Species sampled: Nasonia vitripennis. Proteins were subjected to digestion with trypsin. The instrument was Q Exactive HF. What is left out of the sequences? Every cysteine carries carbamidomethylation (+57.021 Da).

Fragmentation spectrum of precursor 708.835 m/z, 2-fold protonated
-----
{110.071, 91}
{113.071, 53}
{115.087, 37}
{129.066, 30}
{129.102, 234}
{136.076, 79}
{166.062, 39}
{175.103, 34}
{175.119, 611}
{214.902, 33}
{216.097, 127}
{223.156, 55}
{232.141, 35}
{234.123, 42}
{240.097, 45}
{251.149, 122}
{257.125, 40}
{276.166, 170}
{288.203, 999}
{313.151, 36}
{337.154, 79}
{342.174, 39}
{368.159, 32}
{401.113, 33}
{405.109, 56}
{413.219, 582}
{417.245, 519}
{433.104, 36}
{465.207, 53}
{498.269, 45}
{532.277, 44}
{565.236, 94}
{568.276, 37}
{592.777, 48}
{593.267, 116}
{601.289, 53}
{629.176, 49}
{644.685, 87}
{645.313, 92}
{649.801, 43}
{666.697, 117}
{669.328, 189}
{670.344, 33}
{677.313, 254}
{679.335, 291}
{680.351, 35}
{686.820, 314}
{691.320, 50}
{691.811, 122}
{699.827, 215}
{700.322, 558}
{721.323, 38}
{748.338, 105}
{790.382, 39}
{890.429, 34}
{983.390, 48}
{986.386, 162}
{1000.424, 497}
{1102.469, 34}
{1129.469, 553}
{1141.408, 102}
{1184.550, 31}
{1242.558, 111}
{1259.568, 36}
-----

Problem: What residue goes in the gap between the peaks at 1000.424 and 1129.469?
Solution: A difference of 129.045 is observed; it matches glutamate (E), residue mass 129.043.

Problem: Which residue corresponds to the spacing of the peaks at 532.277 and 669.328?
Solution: The gap is 137.051, which matches histidine (H), residue mass 137.059.

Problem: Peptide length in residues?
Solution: Its length is 11 residues.

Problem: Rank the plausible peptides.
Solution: TNFNDRHDEIR - 0.99

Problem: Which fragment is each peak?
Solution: 110.071: imm(H), 175.119: y1, 216.097: b2, 288.203: y2, 413.219: y6++, 417.245: y3, 532.277: y4, 565.236: b9++, 592.777: y9-NH3++, 601.289: y9++, 649.801: y10-NH3++, 669.328: y5, 699.827: precursor-H2O++, 700.322: precursor-NH3++, 748.338: b6, 983.390: b8-NH3, 1000.424: b8, 1129.469: b9, 1184.550: y9-NH3, 1242.558: b10

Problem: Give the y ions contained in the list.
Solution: y1, y2, y3, y4, y5, y6 and y9.